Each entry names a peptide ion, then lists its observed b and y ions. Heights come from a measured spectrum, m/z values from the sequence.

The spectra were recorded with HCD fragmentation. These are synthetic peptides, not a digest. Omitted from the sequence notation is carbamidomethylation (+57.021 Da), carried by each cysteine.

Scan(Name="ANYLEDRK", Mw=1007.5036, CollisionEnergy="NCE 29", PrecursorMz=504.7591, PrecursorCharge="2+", peak_list={937.474: (0.040, "y7"), 823.431: (0.910, "y6"), 660.367: (1.000, "y5"), 547.283: (0.900, "y4"), 469.241: (0.310, "y7²⁺"), 462.235: (0.030, "b4"), 418.241: (0.210, "y3"), 412.219: (0.490, "y6²⁺"), 349.151: (0.370, "b3"), 330.687: (0.030, "y5²⁺"), 303.214: (0.260, "y2"), 186.087: (0.680, "b2"), 147.113: (0.100, "y1")})

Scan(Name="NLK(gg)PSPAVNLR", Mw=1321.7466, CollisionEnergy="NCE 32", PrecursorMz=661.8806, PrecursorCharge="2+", peak_list={1095.627: (0.060, "y9"), 853.489: (1.000, "y8"), 756.436: (0.040, "y7"), 669.404: (0.040, "y6"), 548.317: (0.150, "y9²⁺"), 470.272: (0.370, "b3"), 228.134: (0.020, "b2"), 175.119: (0.010, "y1")})

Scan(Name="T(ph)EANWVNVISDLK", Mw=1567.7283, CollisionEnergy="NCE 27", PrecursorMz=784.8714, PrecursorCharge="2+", peak_list={1387.722: (0.080, "y12"), 1258.679: (0.200, "y11"), 1187.642: (1.000, "y10"), 1073.599: (0.390, "y9"), 887.520: (0.730, "y8"), 788.451: (0.620, "y7"), 674.408: (0.100, "y6"), 594.325: (0.060, "y10²⁺"), 575.340: (0.240, "y5"), 462.256: (0.320, "y4"), 382.101: (0.080, "b3"), 375.224: (0.100, "y3"), 311.064: (0.100, "b2"), 260.197: (0.140, "y2"), 147.113: (0.100, "y1")})

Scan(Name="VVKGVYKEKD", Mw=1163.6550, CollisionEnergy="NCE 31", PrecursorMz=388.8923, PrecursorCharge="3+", peak_list={966.525: (0.040, "y8"), 838.430: (0.700, "y7"), 781.409: (0.070, "y6"), 682.341: (0.260, "y5"), 533.301: (0.410, "y9²⁺"), 519.277: (0.220, "y4"), 483.766: (1.000, "y8²⁺"), 483.329: (0.040, "b5"), 419.719: (0.080, "y7²⁺"), 391.182: (0.120, "y3"), 384.261: (0.060, "b4"), 341.674: (0.080, "y5²⁺"), 262.140: (0.200, "y2"), 199.144: (0.140, "b2"), 134.045: (0.090, "y1")})

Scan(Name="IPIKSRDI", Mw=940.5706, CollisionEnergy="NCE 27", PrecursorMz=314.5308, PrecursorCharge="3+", peak_list={731.441: (0.421, "y6"), 618.357: (0.263, "y5"), 490.262: (0.105, "y4"), 414.751: (0.211, "y7²⁺"), 405.745: (0.474, "b7²⁺"), 366.224: (0.263, "y6²⁺"), 211.144: (0.579, "b2"), 132.102: (1.000, "y1")})

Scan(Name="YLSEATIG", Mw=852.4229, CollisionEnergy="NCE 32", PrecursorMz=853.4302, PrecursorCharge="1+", peak_list={665.314: (0.200, "b6"), 564.266: (0.150, "b5"), 493.229: (0.280, "b4"), 364.187: (0.370, "b3"), 290.171: (0.080, "y3"), 277.155: (1.000, "b2"), 189.123: (0.140, "y2")})

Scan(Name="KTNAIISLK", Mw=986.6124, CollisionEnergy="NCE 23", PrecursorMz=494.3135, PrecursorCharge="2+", peak_list={859.525: (1.000, "y8"), 841.514: (0.296, "b8"), 758.477: (0.408, "y7"), 728.430: (0.102, "b7"), 644.434: (0.071, "y6"), 641.398: (0.102, "b6"), 573.397: (0.102, "y5"), 528.314: (0.092, "b5"), 460.313: (0.133, "y4"), 430.266: (0.031, "y8²⁺"), 364.719: (0.020, "b7²⁺"), 347.229: (0.153, "y3"), 344.193: (0.010, "b3"), 260.197: (0.082, "y2"), 230.150: (0.112, "b2"), 147.113: (0.388, "y1")})

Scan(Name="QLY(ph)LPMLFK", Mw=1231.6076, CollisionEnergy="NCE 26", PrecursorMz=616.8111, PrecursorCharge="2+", peak_list={1104.556: (0.040, "y8"), 991.472: (0.420, "y7"), 826.357: (0.020, "b6"), 748.443: (0.180, "y6"), 635.359: (1.000, "y5"), 598.264: (0.010, "b4"), 552.782: (0.060, "y8²⁺"), 538.306: (0.060, "y4"), 496.240: (0.010, "y7²⁺"), 485.180: (0.030, "b3"), 407.265: (0.190, "y3"), 294.181: (0.290, "y2"), 242.150: (0.070, "b2"), 147.113: (0.140, "y1")})

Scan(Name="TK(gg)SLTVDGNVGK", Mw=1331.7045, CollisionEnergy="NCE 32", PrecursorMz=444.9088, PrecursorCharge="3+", peak_list={789.410: (0.060, "y8"), 688.362: (0.220, "y7"), 645.357: (0.270, "b5"), 589.294: (1.000, "y6"), 544.309: (0.160, "b4"), 474.267: (0.400, "y5"), 431.225: (0.110, "b3"), 417.246: (0.100, "y4"), 344.685: (0.010, "y7²⁺"), 344.193: (0.140, "b2"), 323.182: (0.030, "b5²⁺"), 303.203: (0.170, "y3"), 295.151: (0.010, "y6²⁺"), 204.134: (0.340, "y2"), 147.113: (0.170, "y1")})

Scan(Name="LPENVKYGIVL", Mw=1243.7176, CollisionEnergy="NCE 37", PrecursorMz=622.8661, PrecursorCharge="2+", peak_list={1131.641: (0.080, "y10"), 1113.630: (0.040, "b10"), 1034.588: (0.220, "y9"), 1014.562: (0.300, "b9"), 905.545: (0.260, "y8"), 901.478: (1.000, "b8"), 844.456: (0.080, "b7"), 791.503: (0.080, "y7"), 692.434: (0.290, "y6"), 681.393: (0.160, "b6"), 566.324: (0.250, "y10²⁺"), 564.339: (0.030, "y5"), 557.319: (0.040, "b10²⁺"), 553.298: (0.380, "b5"), 454.230: (0.250, "b4"), 451.243: (0.220, "b8²⁺"), 341.200: (0.060, "b6²⁺"), 340.187: (0.150, "b3"), 231.170: (0.790, "y2"), 211.144: (0.340, "b2"), 132.102: (0.440, "y1")})

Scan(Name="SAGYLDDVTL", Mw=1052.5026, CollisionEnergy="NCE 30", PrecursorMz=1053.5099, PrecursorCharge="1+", peak_list={922.415: (0.100, "b9"), 821.368: (0.190, "b8"), 722.299: (0.660, "b7"), 607.272: (0.320, "b6"), 492.245: (0.440, "b5"), 379.161: (1.000, "b4"), 233.150: (0.220, "y2"), 216.098: (0.490, "b3"), 159.076: (0.110, "b2")})

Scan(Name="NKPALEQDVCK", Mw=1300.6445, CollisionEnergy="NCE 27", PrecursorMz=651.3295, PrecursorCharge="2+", peak_list={1059.514: (1.000, "y9"), 995.516: (0.020, "b9"), 962.461: (0.040, "y8"), 896.447: (0.020, "b8"), 891.424: (0.050, "y7"), 778.340: (0.040, "y6"), 649.297: (0.030, "y5"), 594.308: (0.050, "y10²⁺"), 530.261: (0.220, "y9²⁺"), 524.319: (0.010, "b5"), 521.239: (0.020, "y4"), 411.235: (0.020, "b4"), 406.212: (0.030, "y3"), 307.143: (0.040, "y2"), 243.145: (0.180, "b2"), 147.113: (0.020, "y1")})

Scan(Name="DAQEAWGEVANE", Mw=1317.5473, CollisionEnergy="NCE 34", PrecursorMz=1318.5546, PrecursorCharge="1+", peak_list={1057.458: (0.030, "b10"), 986.421: (0.110, "b9"), 887.353: (0.290, "b8"), 875.389: (0.020, "y8"), 804.352: (0.090, "y7"), 758.310: (0.360, "b7"), 701.289: (0.530, "b6"), 618.273: (0.040, "y6"), 515.210: (1.000, "b5"), 444.173: (0.810, "b4"), 432.209: (0.080, "y4"), 333.140: (0.100, "y3"), 315.130: (0.400, "b3"), 262.103: (0.160, "y2"), 187.071: (0.250, "b2")})

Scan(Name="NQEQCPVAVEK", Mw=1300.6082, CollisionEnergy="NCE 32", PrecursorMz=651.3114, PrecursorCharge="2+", peak_list={1059.514: (0.720, "y9"), 1026.467: (0.020, "b9"), 930.471: (0.390, "y8"), 927.399: (0.020, "b8"), 856.362: (0.020, "b7"), 802.413: (0.600, "y7"), 660.241: (0.080, "b5"), 642.382: (1.000, "y6"), 594.290: (0.020, "y10²⁺"), 545.329: (0.040, "y5"), 530.261: (0.010, "y9²⁺"), 500.210: (0.100, "b4"), 465.739: (0.020, "y8²⁺"), 446.261: (0.500, "y4"), 401.710: (0.020, "y7²⁺"), 375.224: (0.290, "y3"), 372.151: (0.350, "b3"), 321.695: (0.020, "y6²⁺"), 276.155: (0.400, "y2"), 243.109: (0.770, "b2"), 147.113: (0.190, "y1")})